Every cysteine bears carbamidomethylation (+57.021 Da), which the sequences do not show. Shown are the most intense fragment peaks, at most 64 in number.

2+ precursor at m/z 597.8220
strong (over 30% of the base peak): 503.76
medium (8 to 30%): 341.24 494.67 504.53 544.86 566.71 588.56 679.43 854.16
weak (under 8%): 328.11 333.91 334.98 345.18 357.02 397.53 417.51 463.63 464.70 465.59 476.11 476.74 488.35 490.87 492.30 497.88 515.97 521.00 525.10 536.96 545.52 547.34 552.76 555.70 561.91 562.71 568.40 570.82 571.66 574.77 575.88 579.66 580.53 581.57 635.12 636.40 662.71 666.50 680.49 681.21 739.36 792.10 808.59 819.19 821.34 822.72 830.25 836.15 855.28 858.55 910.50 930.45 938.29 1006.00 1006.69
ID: TSPTEPQLPPK, 95%
Mass error: +0.2 ppm; Bonds covered: 4 of 10; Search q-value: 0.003; Protein: dihydrolipoyllysine-residue succinyltransferase (Os04g0394200, A3ATC6); Position in protein: 198-208; Taxon: Oryza sativa; Measured neutral mass: 1193.629 Da; Stretches of unproven order: T1-S2, P3-T4, P6-L8, P9-K11
What each peak is: 341.24 (y3), 679.43 (y6), 808.59 (y7), 1006.69 (y9), 503.76 (y9^2), 854.16 (b8), 588.56 (precursor-18^2), 680.49 (y6 iso1), 855.28 (b8 iso1)

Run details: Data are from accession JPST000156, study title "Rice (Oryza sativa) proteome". The sample material stems from Oryza sativa. Sample details: material: undifferentiated cultured cells; extract: tryptic digest; fraction: SCX flow-through. The digesting enzyme was trypsin. Instrument: LTQ Orbitrap, CID. The fragment scans are low resolution (about ±0.5 m/z).